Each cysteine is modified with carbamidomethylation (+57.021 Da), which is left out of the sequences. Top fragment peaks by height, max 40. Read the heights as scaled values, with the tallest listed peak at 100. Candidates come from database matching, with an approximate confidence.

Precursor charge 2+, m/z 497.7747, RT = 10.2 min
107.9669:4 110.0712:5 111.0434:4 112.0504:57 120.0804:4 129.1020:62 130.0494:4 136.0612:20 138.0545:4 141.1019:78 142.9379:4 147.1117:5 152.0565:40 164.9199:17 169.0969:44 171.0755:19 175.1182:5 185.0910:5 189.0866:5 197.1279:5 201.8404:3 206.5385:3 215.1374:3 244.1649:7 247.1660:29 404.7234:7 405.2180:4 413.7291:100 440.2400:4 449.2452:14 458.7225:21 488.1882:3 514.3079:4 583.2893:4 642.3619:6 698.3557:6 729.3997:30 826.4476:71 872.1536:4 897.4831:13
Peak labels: 147.1117 = y1 +K | 244.1649 = y2 +P | 514.3079 = y4 +NR | 642.3619 = y5 +Q | 729.3997 = y6 +S | 826.4476 = y7 +P | 413.7291 = y7 2+ | 897.4831 = y8 +A | 449.2452 = y8 2+ | 169.0969 = b2 +PA | 129.1020 = y1-H2O | 404.7234 = y7-H2O 2+ | 405.2180 = y7-NH3 2+ | 440.2400 = y8-H2O 2+ | 141.1019 = a2 | 185.0910 = internal PS | 583.2893 = internal PSQNR
Potential peptides:
1. PAPSQNRPK: confident, 99%
PTMs: none | Chemical formula: C42H71N15O13 | Theoretical neutral mass: 993.5356 Da | Precursor error: -0.7 ppm | Explained intensity: 63% | Bond coverage: 7 of 8 | Protein match: Transcription initiation factor TFIID subunit 3 (TAF3, Q5VWG9) | Residues: 785-793 | Residues the ladder does not order: N6-R7

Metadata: The sample derives from Homo sapiens. Sample details: run type: fraction series; strain: MHCC97H; material: cells; health: hepatocellular carcinoma; method: Q Exactive, data-dependent LC-MS/MS. The experiment used HCD for fragmentation.